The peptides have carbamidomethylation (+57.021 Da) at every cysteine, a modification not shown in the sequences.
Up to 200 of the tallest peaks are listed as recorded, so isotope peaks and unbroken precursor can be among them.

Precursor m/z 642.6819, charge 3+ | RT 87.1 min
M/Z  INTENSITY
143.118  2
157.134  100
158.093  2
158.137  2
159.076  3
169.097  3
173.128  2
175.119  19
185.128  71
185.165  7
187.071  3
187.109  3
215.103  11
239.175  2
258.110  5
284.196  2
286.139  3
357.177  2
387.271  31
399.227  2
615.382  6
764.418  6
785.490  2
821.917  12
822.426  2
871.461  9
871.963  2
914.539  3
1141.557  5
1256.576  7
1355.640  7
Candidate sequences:
1) ALVDAADAEREGLLDVLR, probability 0.90
Modified residues: none
Error: +1.1 ppm
Share of listed intensity explained: 91%
Bond coverage: 8 of 17
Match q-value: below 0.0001
Peaks accounted for:
a2	157.13
y1-NH3	158.09
a2 M+1	158.14
int. DA-CO	159.08
y1	175.12
b2	185.13
int. DA	187.07
int. VD-CO	187.11
int. VD	215.10
int. DAA	258.11
b3	284.20
int. VDA	286.14
int. VDAA	357.18
y3	387.27
b4	399.23
y5	615.38
y14(2+)	764.42
y7	785.49
y15(2+)	821.92
y15(2+) M+1	822.43
y16(2+)	871.46
y16(2+) M+1	871.96
y8	914.54
b11	1141.56

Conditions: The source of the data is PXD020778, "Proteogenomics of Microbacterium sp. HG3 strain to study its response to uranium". Sample species: Microbacterium sp. Recorded for this sample: strain: HG3. The protein sample was treated with trypsin for digestion. Spectrometer: Q Exactive HF.